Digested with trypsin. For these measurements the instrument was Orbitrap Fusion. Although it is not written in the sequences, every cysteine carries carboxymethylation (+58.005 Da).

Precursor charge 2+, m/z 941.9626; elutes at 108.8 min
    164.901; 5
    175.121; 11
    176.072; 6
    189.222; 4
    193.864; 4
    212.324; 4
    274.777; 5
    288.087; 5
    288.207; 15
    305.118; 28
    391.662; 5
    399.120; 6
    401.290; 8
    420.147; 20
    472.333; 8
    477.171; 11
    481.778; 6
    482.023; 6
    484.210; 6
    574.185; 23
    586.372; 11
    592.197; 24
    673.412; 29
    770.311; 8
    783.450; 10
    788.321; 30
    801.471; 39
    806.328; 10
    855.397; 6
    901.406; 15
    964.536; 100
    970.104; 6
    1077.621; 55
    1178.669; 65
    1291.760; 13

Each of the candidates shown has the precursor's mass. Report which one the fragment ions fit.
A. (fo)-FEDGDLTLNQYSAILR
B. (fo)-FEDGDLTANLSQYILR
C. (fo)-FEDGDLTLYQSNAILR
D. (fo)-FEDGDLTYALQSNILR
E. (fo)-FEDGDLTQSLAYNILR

C, i.e. (fo)-FEDGDLTLYQSNAILR.

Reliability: 0.85
Ion assignments: 175.121: y1 | 288.207: y2 | 401.290: y3 | 472.333: y4 | 586.372: y5 | 673.412: y6 | 801.471: y7 | 964.536: y8 | 1077.621: y9 | 1178.669: y10 | 1291.760: y11 | 176.072: b1 | 305.118: b2 | 420.147: b3 | 477.171: b4 | 592.197: b5 | 806.328: b7 | 783.450: y7-H2O | 574.185: b5-H2O | 788.321: b7-H2O | 901.406: b8-H2O | 288.087: internal DGD